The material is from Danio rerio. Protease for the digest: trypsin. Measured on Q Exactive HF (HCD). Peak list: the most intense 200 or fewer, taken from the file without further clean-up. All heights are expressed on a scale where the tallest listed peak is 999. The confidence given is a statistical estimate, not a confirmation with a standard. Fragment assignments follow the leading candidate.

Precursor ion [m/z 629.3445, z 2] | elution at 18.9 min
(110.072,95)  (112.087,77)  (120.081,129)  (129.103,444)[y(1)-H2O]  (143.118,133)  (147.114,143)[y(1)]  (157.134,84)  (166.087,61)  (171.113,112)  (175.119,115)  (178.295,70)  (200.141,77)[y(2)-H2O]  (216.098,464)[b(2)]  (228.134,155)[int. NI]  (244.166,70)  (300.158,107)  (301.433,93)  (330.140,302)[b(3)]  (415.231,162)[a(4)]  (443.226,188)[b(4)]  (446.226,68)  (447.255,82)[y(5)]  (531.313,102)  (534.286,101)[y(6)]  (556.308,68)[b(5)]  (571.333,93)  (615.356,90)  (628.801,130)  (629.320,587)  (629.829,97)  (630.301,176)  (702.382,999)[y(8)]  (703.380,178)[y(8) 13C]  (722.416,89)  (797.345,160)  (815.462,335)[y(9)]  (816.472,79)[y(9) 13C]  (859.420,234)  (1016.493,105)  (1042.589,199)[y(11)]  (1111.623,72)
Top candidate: SQNIIPASTGAAK
Assignment confidence: high
Mods: none; Monoisotopic mass: 1256.6725 Da; Precursor mass error: +1.6 ppm; Explained intensity: 56%; Cleavages seen: 7 of 12; Precursor neutral mass: 1256.674 Da